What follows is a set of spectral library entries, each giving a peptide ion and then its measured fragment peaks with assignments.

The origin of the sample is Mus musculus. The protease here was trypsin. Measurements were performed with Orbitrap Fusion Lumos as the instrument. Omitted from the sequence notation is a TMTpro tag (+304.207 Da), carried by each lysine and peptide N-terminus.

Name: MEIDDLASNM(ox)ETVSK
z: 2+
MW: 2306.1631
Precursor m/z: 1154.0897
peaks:
114.084: 13 | 121.714: 14 | 140.464: 17 | 144.342: 19 | 147.655: 17 | 149.206: 20 | 149.224: 28 | 149.234: 17 |
158.813: 15 | 160.754: 17 | 168.027: 16 | 175.939: 18 | 192.726: 16 | 202.606: 20 | 230.170: 53 | 305.214: 50 cleaved tag |
309.912: 18 | 451.320: 48 y1 | 538.353: 100 y2 | 565.299: 44 b2 | 738.467: 34 y4 | 908.437: 75 b5 | 911.180: 25 | 1021.512: 25 b6 |
1026.856: 28 | 1092.551: 44 b7 | 1385.874: 25 | 2244.171: 44
$$$$
Match confidence: 99%

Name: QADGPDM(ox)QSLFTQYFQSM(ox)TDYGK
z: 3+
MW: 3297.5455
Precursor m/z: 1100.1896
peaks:
120.081: 33 imm. F | 136.076: 10 imm. Y | 175.119: 11 | 198.086: 8 | 201.124: 9 SL internal | 230.113: 15 TQ internal | 230.169: 15 | 232.176: 10 |
249.122: 12 FT internal | 276.133: 10 FQ internal | 305.214: 27 cleaved tag | 311.138: 11 YF internal | 319.193: 10 | 342.129: 9 | 345.122: 9 | 388.287: 16 |
431.228: 8 | 433.273: 42 b1 | 435.716: 15 | 451.319: 59 y1 | 488.182: 8 PDM(ox)Q internal | 504.310: 44 b2 | 507.333: 12 | 508.341: 97 y2 |
509.237: 14 | 518.240: 12 | 526.749: 8 | 541.266: 15 | 619.336: 100 b3 | 625.786: 15 | 635.440: 8 | 671.404: 74 y3 |
673.322: 9 | 676.358: 59 b4 | 679.373: 15 | 734.443: 8 | 786.430: 37 y4 | 792.454: 22 | 835.882: 8 y11-NH3++ | 849.478: 15 |
870.423: 10 b6-H2O | 887.480: 39 y5 | 888.444: 54 b6 | 935.594: 11 | 970.516: 16 y6-CH4SO | 1035.476: 23 b7 | 1049.610: 14 | 1057.545: 35 y7-CH4SO |
1121.544: 29 y7 | 1163.535: 17 b8 | 1168.552: 15 | 1168.570: 15 | 1185.604: 14 y8-CH4SO | 1186.571: 18 b9-CH4SO | 1232.551: 48 b9-H2O | 1232.563: 23 |
1250.574: 10 b9 | 1251.566: 34 | 1332.674: 17 y9-CH4SO | 1363.645: 16 b10 | 1446.735: 9 | 1510.730: 9 | 1511.707: 12 | 1560.758: 11
$$$$
Match confidence: 99%

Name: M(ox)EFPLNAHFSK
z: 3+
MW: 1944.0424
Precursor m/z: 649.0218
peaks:
110.071: 88 imm. H | 120.081: 29 imm. F | 136.050: 6 | 142.111: 9 | 175.119: 16 | 183.149: 6 | 209.103: 12 AH internal | 230.170: 18 |
233.180: 14 | 257.139: 9 HF-CO internal | 285.134: 10 HF internal | 305.215: 19 cleaved tag | 321.209: 11 | 323.225: 17 | 325.186: 23 PLN internal | 381.212: 7 |
388.251: 8 | 388.288: 10 | 394.255: 6 | 418.299: 9 | 451.319: 47 y1 | 452.251: 7 b1 | 465.292: 9 | 504.785: 6 |
517.293: 18 b2-CH4SO | 526.321: 6 | 538.352: 96 y2 | 581.292: 40 b2 | 585.322: 8 | 622.012: 7 | 627.687: 9 prec-CH4SO+++ | 632.841: 6 |
636.370: 9 | 664.361: 45 b3-CH4SO | 675.399: 9 | 685.420: 100 y3 | 695.404: 8 | 700.365: 9 a3 | 702.362: 6 | 728.360: 61 b3 |
775.462: 7 | 822.478: 51 y4 | 854.453: 11 | 874.500: 10 b5-CH4SO | 894.526: 7 | 938.492: 8 b5 | 961.558: 6 | 978.598: 6 |
979.601: 14 | 988.541: 14 b6-CH4SO | 1007.556: 11 y6 | 1052.543: 12 b6 | 1059.580: 39 b7-CH4SO | 1122.665: 14 | 1123.564: 9 | 1123.585: 7 b7 |
1126.685: 12 | 1136.617: 11 | 1140.622: 15 | 1142.630: 24 | 1217.699: 19 y8 | 1232.634: 8 | 1721.914: 16 | 1882.055: 50
$$$$
Match confidence: 99%

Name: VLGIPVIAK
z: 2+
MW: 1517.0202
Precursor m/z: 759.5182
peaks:
110.071: 6 | 113.638: 2 | 148.772: 3 | 149.219: 6 | 151.715: 3 | 175.118: 3 | 186.583: 3 | 197.128: 7 PV internal |
230.170: 14 | 233.180: 6 | 305.214: 20 cleaved tag | 310.211: 4 IPV internal | 319.193: 4 | 323.224: 14 | 368.237: 4 | 374.942: 3 |
376.287: 18 a1 | 388.289: 6 | 404.282: 43 b1 | 410.725: 3 | 451.319: 38 y1 | 517.366: 23 b2 | 522.356: 31 y2 | 527.356: 5 |
574.388: 80 b3 | 635.440: 23 y3 | 648.444: 5 | 659.476: 30 a4 | 671.429: 5 | 676.444: 4 | 687.471: 79 b4 | 712.409: 3 |
734.505: 4 y4 | 803.804: 4 | 831.560: 100 y5 | 835.177: 3 | 883.593: 8 b6 | 996.673: 5 b7 | 1001.665: 10 y7 | 1087.617: 7 |
1114.748: 12 y8 | 1288.865: 5 | 1356.888: 6 | 1357.887: 13
$$$$
Match confidence: 99%